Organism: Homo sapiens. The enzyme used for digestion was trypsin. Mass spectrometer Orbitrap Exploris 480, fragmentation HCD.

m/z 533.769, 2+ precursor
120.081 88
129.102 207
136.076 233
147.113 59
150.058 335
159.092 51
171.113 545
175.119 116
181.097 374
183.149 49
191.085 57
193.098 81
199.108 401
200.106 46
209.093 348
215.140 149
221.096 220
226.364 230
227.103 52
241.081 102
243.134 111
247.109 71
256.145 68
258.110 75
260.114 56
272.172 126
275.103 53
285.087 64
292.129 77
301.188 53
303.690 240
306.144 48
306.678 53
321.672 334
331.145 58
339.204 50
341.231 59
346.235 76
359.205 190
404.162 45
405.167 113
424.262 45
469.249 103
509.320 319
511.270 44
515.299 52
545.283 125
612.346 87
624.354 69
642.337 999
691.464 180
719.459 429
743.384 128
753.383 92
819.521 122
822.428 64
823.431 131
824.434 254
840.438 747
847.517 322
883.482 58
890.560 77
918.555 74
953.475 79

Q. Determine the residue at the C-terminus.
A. Arginine (R)

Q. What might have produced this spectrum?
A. EPPTPWSPR (99%)

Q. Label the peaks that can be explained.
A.
m/z 159.09: imm W
m/z 175.12: y1
m/z 199.11: a2
m/z 209.09: b2-H2O
m/z 227.10: b2
m/z 272.17: y2
m/z 306.14: b3-H2O
m/z 321.67: y5^2
m/z 359.21: y3
m/z 469.25: y8^2
m/z 545.28: y4
m/z 642.34: y5
m/z 743.38: y6
m/z 822.43: y7-H2O
m/z 840.44: y7

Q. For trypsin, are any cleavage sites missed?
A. No.

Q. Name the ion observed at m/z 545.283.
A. At m/z 545.283: y4, corresponding to the last 4 residues (WSPR), charge 1+.

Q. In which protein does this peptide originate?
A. NEDD4-binding protein 3 (N4BP3, O15049), residues 530 to 538.

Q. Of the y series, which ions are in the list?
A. y1, y2, y3, y4, y5, y6, y7 and y8.